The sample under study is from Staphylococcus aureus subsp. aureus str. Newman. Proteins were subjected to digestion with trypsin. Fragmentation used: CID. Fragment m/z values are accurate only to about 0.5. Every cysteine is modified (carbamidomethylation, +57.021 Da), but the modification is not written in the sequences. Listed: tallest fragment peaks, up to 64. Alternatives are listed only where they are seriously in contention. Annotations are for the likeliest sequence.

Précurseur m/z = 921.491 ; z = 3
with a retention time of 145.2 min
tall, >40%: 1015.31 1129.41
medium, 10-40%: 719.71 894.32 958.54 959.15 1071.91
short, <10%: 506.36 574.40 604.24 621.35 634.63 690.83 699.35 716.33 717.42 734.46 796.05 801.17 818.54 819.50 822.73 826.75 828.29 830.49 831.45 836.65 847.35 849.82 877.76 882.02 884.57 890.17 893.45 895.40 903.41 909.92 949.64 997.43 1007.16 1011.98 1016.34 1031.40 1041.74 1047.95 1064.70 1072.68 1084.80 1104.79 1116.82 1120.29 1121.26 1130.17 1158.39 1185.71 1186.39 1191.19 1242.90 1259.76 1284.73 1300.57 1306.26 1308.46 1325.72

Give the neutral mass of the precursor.
By the relation M = (m/z − 1.00728) × 3, M is 2761.451 Da.

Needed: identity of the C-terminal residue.
Lysine, K.

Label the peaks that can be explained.
b4 506.36
b5-NH3 604.24
b5 621.35
y13^2 719.71
b6 734.46
y14^2 801.17
b7-NH3 830.49
b7-NH3 isotope 831.45
y15^2 836.65
b7 847.35
y8 884.57
y16^2 894.32
y17^2 or b8-H2O 958.54
y18^2 1015.31
y19^2 1071.91
y20^2 1129.41
y21^2 1185.71
y22^2 1242.90
b11 1325.72

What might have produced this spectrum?
YDNLDIIEDAYGINLRPLLTLAEK
Est. probability: 0.99

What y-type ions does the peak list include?
y8, y13, y14, y15, y16, y18, y19, y20, y21 and y22.

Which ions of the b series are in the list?
b4, b5, b6, b7 and b11.